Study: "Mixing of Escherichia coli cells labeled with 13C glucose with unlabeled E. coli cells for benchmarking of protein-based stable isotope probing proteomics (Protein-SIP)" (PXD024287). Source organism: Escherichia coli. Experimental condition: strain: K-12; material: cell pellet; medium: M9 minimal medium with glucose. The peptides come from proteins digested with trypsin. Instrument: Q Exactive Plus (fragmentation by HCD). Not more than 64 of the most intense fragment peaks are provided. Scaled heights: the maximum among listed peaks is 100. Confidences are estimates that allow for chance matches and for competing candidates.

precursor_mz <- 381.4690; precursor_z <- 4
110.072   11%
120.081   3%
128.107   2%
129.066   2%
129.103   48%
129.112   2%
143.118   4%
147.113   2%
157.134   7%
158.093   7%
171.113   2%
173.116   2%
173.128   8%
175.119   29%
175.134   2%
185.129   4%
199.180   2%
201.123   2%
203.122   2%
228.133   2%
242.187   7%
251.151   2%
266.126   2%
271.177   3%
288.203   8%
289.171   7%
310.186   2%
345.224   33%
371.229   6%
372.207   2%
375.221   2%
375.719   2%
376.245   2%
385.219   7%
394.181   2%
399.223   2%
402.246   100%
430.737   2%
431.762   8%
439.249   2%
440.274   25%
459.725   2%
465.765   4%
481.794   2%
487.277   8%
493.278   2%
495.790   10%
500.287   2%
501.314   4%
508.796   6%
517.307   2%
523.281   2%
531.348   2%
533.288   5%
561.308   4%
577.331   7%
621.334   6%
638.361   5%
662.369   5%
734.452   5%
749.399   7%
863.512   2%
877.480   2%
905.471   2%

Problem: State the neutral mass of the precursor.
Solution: The m/z less the proton mass (1.00728), all multiplied by 4, is 1521.847 Da.

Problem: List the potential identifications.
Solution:
  LKEIIHQQMGGLR - near certain

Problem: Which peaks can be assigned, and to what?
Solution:
110.072,immonium H
129.112,immonium R
143.118,internal GL-CO
158.093,y1-NH3
171.113,internal GL
173.116,y3++
175.119,y1
228.133,internal GGL
242.187,b2
251.151,internal IH
266.126,internal HQ
271.177,y2-NH3
288.203,y2
345.224,y3
371.229,b3
385.219,y4-NH3
394.181,internal HQQ
402.246,y4
431.762,b7++
487.277,b8-NH3++
493.278,internal EIIH
495.790,b8++
533.288,y5
561.308,b9++
734.452,b6

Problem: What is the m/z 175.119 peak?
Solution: m/z: 175.119 | Ion: y1 | Description: the last residue (R), charge 1+

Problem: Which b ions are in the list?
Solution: b2, b3, b6, b7, b8 and b9.

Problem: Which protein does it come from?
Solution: Inosine-5'-monophosphate dehydrogenase (guaB, P0ADG8), residues 427 to 439.